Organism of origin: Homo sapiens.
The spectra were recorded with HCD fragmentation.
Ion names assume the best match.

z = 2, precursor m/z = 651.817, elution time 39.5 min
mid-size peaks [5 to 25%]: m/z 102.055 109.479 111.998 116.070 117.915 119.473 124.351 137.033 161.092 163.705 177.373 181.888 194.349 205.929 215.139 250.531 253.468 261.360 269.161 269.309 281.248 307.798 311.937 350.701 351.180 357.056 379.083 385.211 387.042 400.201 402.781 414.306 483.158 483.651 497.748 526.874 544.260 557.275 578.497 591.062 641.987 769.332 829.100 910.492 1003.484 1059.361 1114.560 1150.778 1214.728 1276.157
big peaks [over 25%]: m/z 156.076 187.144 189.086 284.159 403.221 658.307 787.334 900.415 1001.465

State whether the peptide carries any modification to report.
No, none.

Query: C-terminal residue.
Histidine, i.e. H.

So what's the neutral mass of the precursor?
Subtract 1.00728 from the m/z and multiply the result by 2: 1301.619 Da.

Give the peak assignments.
156.076 (y1 +H) | 269.161 (y2 +I) | 400.201 (y3 +M) | 544.260 (y5 +GS) | 658.307 (y6 +N) | 787.334 (y7 +E) | 900.415 (y8 +L) | 1001.465 (y9 +T) | 1114.560 (y10 +I) | 189.086 (b2 +ST) | 403.221 (b4 +IT) | 769.332 (y7-18) | 284.159 (b3-18) | 385.211 (b4-18) | 161.092 (a2) | 187.144 (internal-TI-28) | 215.139 (internal-TI) | 102.055 (Imm-E)

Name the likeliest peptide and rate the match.
STITLENGSMIH
Reliability: very high

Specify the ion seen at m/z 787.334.
The m/z 787.334 peak is y7, meaning the last 7 residues (ENGSMIH), charge 1+.

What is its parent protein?
Fatty acid-binding protein 9 (FABP9, Q0Z7S8), residues 83 to 94.

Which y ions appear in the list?
y1, y2, y3, y5, y6, y7, y8, y9 and y10.

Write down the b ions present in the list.
b2 and b4.